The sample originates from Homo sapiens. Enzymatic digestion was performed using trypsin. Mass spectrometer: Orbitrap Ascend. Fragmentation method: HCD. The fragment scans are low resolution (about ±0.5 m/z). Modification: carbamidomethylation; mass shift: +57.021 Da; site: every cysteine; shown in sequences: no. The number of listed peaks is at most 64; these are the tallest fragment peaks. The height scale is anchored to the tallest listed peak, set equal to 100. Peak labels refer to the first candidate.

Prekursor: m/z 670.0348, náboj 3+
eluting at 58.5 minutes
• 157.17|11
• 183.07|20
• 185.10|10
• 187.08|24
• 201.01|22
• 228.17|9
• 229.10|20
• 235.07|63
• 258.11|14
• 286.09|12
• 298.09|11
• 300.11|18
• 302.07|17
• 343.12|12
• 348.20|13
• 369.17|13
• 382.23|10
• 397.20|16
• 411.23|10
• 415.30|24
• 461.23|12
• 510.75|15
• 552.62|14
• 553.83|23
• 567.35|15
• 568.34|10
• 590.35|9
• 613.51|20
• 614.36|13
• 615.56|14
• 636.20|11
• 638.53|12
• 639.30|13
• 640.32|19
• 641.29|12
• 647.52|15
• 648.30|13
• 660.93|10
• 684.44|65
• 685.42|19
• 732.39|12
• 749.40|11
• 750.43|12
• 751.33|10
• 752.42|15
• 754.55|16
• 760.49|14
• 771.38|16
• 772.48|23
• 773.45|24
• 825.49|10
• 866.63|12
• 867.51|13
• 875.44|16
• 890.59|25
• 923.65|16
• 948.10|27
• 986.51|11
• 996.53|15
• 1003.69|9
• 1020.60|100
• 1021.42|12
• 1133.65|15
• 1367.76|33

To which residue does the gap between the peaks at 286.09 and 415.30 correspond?
The difference is 129.21, which corresponds to glutamate (E), residue mass 129.04.

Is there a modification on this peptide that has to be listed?
Yes, it has a heavy SILAC label on K18.

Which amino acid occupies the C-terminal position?
That is lysine (K).

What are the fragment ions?
y3+	382.23
y8+	923.65
y9+	1020.60
y9++	510.75
y10+	1133.65
y10++	567.35
y12+	1367.76
y12++	684.44
y16++	890.59
y17++	948.10
b2+	229.10
b3+	286.09
b4+	415.30
b8+	875.44
b4-H2O+	397.20
a3+	258.11
y11++ or b12++	636.20
y9+ 13C	1021.42

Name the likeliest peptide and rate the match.
LDGEIIPHIPANQEVLNK[+8.0142]
Conf.: firm, 99%